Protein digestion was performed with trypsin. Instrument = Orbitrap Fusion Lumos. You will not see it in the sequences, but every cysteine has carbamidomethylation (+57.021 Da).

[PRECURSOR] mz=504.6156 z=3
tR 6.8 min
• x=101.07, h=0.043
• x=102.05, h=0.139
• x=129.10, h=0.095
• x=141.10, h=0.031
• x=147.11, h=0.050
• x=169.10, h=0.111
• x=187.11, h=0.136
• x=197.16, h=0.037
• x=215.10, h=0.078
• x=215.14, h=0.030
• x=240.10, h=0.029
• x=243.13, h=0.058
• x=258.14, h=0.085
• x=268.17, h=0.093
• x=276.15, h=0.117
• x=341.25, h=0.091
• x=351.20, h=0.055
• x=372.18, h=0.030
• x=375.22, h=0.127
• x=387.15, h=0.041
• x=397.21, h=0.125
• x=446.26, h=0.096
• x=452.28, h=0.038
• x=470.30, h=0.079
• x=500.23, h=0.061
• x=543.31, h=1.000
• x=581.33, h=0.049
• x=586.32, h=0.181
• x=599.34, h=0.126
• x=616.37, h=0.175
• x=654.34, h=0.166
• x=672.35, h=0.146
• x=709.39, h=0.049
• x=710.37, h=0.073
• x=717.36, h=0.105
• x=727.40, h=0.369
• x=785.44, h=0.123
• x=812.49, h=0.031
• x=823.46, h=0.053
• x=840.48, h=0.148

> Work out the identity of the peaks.
  147.11 y1+
  276.15 y2+
  375.22 y3+
  446.26 y4+
  543.31 y5+
  672.35 y6+
  785.44 y7+
  341.25 b3+
  470.30 b4+
  599.34 b5+
  727.40 b6+
  840.48 b7+
  129.10 y1-H2O+
  258.14 y2-H2O+
  654.34 y6-H2O+
  452.28 b4-H2O+
  581.33 b5-H2O+
  709.39 b6-H2O+
  710.37 b6-NH3+
  823.46 b7-NH3+
  812.49 a7+
  141.10 internal-PA-CO
  169.10 internal-PA
  215.14 internal-IE-CO
  243.13 internal-IE
  268.17 internal-PAV
  372.18 internal-IEE
  387.15 internal-EEQ
  397.21 internal-EPAV
  500.23 internal-IEEQ
  101.07 immonium Q
  102.05 immonium E

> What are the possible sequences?
KVIEEQLEPAVEK 0.99

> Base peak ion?
For m/z 543.31, the assignment is y5+: the last 5 residues (PAVEK), charge 1+.

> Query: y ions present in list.
y1, y2, y3, y4, y5, y6 and y7.

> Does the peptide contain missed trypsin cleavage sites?
After K1; 1 in total.

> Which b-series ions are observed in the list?
b3, b4, b5, b6 and b7.